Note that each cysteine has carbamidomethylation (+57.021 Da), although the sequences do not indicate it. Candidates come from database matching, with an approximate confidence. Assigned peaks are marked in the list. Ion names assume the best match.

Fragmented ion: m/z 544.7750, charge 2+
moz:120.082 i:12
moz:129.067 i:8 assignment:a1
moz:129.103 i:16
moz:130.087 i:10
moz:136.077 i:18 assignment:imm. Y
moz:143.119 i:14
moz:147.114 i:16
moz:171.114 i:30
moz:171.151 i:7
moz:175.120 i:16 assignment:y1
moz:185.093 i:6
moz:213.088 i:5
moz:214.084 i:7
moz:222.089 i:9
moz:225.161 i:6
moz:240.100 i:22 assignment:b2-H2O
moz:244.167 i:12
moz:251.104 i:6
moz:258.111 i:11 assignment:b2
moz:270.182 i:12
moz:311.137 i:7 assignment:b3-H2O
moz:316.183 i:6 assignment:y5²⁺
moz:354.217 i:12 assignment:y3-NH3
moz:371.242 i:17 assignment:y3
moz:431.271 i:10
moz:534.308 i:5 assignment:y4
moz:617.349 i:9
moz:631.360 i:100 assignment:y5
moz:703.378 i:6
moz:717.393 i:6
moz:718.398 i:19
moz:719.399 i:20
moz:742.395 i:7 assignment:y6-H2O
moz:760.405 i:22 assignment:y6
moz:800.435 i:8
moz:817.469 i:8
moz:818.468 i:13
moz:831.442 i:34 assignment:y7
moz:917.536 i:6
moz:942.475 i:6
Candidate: [+42.0106]-NTAEPYPVR
Match confidence: fairly high, 90%
Mods: acetylation on the N-terminus; Calculated monoisotopic mass: 1087.5298 Da; Precursor mass error: +5.2 ppm; Matched intensity: 50%; Precursor neutral mass: 1087.535 Da; Order taken from the database: N1-T2, P7-V8

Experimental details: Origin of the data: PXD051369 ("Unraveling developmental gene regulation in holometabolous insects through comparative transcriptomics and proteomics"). The sample was taken from Bombyx mori. Sample conditions: material: whole animal; time: egg, freshly laid (white); stage: egg. Protein digestion was performed with trypsin. The spectra come from Orbitrap Exploris 480, and fragmentation was by HCD.